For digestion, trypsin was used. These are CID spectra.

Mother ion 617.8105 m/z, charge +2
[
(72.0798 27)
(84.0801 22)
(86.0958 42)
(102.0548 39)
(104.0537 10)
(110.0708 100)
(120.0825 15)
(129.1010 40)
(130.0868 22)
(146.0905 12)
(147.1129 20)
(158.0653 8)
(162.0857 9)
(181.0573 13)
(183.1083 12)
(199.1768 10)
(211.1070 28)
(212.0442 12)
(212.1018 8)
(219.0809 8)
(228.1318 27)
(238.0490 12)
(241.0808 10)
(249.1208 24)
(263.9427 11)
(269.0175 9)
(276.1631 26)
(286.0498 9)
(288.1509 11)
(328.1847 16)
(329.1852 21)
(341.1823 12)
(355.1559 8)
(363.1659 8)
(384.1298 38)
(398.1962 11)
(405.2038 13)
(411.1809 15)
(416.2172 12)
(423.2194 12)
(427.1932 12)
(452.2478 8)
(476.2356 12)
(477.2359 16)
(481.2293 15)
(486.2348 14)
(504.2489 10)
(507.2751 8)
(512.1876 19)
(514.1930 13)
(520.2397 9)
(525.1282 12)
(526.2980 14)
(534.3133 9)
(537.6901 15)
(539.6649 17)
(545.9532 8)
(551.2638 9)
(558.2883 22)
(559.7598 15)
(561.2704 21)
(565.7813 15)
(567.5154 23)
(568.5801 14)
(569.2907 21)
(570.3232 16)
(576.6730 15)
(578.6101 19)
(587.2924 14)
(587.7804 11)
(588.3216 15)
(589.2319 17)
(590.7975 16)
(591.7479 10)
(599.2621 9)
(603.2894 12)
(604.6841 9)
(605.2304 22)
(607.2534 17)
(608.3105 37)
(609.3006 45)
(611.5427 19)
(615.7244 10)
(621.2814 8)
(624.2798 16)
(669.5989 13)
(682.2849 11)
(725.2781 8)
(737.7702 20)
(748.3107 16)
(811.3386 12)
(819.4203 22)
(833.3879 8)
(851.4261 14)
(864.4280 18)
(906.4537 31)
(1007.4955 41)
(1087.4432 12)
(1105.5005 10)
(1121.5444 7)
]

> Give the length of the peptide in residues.
Residue count: 11.

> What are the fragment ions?
ion	m/z
y2	276.1631
y3	405.2038
y4	520.2397
y7	819.4203
y8	906.4537
y9	1007.4955
y9²⁺	504.2489
y10	1121.5444
y10²⁺	561.2704
b2	228.1318
b3	329.1852
b4	416.2172
b2-NH3	211.1070
b4-H2O	398.1962
prec-NH3²⁺	609.3006
internal-LVD	328.1847
V immonium	72.0798
L/I immonium	86.0958
E immonium	102.0548

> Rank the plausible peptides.
  LNTSSLVDETR: strong

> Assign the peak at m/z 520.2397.
m/z 520.2397 is y4: the last 4 residues (DETR), charge 1+.

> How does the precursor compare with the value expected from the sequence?
The deviation from the calculated m/z of 617.8173 is -11.0 ppm.

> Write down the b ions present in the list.
b2, b3 and b4.